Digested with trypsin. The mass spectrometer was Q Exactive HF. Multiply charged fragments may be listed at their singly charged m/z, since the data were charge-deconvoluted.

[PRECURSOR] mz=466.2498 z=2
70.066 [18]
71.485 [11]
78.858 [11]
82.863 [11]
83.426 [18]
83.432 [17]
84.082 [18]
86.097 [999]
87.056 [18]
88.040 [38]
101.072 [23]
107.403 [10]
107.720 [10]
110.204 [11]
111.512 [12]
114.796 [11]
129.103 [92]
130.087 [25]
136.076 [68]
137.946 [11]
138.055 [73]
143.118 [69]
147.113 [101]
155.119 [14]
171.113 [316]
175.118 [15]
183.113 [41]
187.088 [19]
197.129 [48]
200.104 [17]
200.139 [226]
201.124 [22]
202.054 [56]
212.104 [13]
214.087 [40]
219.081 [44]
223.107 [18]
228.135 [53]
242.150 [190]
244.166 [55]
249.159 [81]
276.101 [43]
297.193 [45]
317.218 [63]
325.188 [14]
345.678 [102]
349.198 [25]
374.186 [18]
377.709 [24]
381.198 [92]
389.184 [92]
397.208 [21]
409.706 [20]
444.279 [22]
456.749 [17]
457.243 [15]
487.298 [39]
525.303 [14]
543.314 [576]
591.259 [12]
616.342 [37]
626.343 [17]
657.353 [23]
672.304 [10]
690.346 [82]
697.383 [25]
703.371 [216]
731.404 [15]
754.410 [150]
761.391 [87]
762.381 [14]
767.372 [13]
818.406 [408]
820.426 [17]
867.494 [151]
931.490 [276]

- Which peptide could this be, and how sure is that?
  LGAM[Oxidation]PEGLK
Chance of being right: 0.99

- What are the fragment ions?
  P immonium (70.066) | K-NH3 immonium (84.082) | L/I immonium (86.097) | y1-H2O (129.103) | y1-NH3 (130.087) | a2 (143.118) | y1 (147.113) | b2 (171.113) | internal AM[Oxidation] (219.081) | b3 (242.150) | internal GAM[Oxidation] (276.101) | y3 (317.218) | b4-CH4SO (325.188) | y6^2 (345.678) | y7-CH4SO^2 (349.198) | y8-CH4SO^2 (377.709) | y7^2 (381.198) | b4 (389.184) | internal PEGL (397.208) | y8^2 (409.706) | prec-H2O^2 (457.243) | y5-H2O (525.303) | y5 (543.314) | b7 (672.304) | y6 (690.346) | y7-CH4SO (697.383) | y8-CH4SO (754.410) | y7 (761.391) | b8-H2O (767.372) | y8 (818.406) | prec (931.490)

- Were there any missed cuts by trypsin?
  Zero missed sites.

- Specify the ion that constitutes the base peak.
  The annotation at m/z 86.097 is L/I immonium, which stands for the immonium ion of leucine or isoleucine.

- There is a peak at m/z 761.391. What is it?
  Ion: y7. m/z: 761.391. Corresponds to the last 7 residues (AMPEGLK), charge 1+.